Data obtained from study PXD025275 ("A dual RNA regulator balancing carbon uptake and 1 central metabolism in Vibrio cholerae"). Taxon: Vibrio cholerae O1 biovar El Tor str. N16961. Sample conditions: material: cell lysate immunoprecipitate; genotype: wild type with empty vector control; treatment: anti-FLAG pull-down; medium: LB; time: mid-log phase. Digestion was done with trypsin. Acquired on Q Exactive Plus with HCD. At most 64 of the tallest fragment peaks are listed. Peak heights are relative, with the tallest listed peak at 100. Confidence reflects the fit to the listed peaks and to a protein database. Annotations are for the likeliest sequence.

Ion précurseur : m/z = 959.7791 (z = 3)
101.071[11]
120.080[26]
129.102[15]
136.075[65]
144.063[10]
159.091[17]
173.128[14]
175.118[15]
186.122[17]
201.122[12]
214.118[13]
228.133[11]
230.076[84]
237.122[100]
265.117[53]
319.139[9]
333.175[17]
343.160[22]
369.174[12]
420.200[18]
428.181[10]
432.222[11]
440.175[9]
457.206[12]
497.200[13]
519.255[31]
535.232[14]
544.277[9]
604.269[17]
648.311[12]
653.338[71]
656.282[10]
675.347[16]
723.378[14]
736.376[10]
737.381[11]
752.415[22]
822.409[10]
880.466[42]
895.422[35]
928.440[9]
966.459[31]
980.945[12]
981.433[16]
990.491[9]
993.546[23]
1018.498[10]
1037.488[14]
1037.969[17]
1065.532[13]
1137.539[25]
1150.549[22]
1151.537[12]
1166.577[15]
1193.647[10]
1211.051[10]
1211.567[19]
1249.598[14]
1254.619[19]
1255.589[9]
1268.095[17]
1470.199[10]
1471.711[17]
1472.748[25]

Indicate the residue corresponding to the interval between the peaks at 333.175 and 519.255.
The two peaks differ by 186.080; this matches tryptophan (W), residue mass 186.079.

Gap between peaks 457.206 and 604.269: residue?
The interval measures 147.063 and matches phenylalanine (F), residue mass 147.068.

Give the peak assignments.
{"230.076": "b2+", "519.255": "y4+", "120.080": "Imm-F", "1137.539": "y20++", "1150.549": "y10+", "343.160": "b3+", "333.175": "y3+", "604.269": "b5+", "159.091": "Imm-W", "1268.095": "y22++", "675.347": "y6+", "129.102": "y1-H2O+", "1037.488": "y18++", "1249.598": "y11+", "980.945": "y17++", "457.206": "b4+", "432.222": "int. QFGV", "101.071": "Imm-Q", "1211.051": "y21++", "822.409": "y7+", "440.175": "b4-NH3+"}

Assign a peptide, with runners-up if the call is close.
  DNLNFSLLSDEDHQVAEQFGVWGEK | secure